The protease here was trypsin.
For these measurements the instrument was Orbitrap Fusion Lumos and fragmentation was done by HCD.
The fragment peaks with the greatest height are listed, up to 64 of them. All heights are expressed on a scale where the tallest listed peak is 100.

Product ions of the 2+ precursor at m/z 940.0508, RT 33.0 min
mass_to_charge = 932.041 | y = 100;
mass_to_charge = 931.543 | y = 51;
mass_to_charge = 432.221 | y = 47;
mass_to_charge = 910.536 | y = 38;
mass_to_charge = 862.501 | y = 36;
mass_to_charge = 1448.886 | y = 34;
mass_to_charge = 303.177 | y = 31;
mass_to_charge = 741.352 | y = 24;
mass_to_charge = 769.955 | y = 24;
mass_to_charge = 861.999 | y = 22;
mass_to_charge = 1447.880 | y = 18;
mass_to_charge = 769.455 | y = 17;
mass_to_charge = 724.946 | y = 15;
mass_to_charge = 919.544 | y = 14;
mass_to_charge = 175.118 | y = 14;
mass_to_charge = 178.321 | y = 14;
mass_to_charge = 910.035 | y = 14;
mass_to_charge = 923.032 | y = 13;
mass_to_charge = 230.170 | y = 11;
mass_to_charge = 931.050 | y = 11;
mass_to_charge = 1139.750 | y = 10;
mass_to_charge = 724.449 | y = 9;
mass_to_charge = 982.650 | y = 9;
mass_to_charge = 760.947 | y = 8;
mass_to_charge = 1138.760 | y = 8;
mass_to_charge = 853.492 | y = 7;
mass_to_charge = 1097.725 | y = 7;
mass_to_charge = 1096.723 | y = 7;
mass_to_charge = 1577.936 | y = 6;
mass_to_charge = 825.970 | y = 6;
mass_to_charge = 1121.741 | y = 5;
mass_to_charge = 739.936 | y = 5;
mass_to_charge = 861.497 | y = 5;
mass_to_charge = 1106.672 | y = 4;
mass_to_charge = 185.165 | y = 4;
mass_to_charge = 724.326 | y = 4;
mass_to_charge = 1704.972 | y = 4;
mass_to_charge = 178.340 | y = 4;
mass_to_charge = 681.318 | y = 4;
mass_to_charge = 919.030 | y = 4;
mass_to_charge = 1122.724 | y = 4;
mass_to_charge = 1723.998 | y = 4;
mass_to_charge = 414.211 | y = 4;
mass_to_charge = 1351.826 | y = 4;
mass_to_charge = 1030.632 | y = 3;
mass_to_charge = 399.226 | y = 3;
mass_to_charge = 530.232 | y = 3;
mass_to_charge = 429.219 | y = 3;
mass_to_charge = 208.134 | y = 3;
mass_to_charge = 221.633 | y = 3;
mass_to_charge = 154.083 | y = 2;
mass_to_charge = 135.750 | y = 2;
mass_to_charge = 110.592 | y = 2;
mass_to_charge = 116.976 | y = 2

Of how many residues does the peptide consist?
The peptide is 14 residues long.

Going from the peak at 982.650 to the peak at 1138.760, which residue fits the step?
gap=156.110; residue=arginine (R); residue mass=156.101

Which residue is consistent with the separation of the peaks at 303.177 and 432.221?
Delta = 129.044; match: glutamate (E) (residue mass 129.043).

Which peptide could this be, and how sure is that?
IVEGILK(+229.16)RPPDEQR
Confidence: 0.99

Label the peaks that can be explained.
175.118 is y1; 185.165 is a2; 230.170 is tag ion; 303.177 is y2; 399.226 is b4; 414.211 is y3-H2O; 432.221 is y3; 724.326 is y6-NH3; 724.449 is b11(2+); 724.946 is b11(2+) 13C; 741.352 is y6; 760.947 is y11-NH3(2+); 769.455 is y11(2+); 769.955 is y11(2+) 13C; 931.050 is prec-H2O(2+); 931.543 is prec-NH3(2+); 932.041 is prec-NH3(2+) 13C; 982.650 is b7; 1121.741 is b8-NH3; 1138.760 is b8; 1447.880 is b11; 1704.972 is b13

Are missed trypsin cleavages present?
Cleavage was missed after K7, for a total of 1.